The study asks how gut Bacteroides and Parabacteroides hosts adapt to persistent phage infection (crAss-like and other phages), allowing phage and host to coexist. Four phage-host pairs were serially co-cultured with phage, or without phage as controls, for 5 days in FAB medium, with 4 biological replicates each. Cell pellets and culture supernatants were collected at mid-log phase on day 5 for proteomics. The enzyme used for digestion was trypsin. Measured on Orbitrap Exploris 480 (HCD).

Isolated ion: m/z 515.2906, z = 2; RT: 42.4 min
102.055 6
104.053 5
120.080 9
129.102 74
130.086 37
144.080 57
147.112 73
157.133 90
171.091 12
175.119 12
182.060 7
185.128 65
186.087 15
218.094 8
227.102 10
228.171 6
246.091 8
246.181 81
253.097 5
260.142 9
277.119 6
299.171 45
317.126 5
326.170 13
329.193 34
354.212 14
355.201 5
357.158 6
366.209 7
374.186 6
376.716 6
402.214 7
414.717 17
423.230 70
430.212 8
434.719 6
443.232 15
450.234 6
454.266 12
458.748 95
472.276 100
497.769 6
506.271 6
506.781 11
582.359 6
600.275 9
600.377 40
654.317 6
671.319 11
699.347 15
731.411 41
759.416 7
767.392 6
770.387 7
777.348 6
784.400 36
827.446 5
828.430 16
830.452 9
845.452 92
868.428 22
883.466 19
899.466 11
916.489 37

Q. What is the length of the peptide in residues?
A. 9 residues long.

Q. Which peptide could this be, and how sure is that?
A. LANMKPEVK [high]

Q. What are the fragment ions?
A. 102.055 immonium E, 104.053 immonium M, 129.102 y1-H2O, 130.086 y1-NH3, 147.112 y1, 157.133 a2, 185.128 b2, 186.087 internal AN, 218.094 internal NM-CO, 227.102 internal PE, 228.171 y2-H2O, 246.091 internal NM, 246.181 y2, 260.142 internal MK, 299.171 b3, 317.126 internal ANM, 326.170 internal PEV, 366.209 y6^2+, 374.186 internal NMK, 402.214 a4, 414.717 y7-NH3^2+, 423.230 y7^2+, 430.212 b4, 450.234 y8-NH3^2+, 454.266 y4-H2O, 458.748 y8^2+, 472.276 y4, 506.781 precursor-NH3^2+, 582.359 y5-H2O, 731.411 y6, 784.400 b7, 827.446 y7-H2O, 828.430 y7-NH3, 845.452 y7, 883.466 b8, 899.466 y8-NH3, 916.489 y8

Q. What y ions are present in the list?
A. y1, y2, y4, y6, y7 and y8.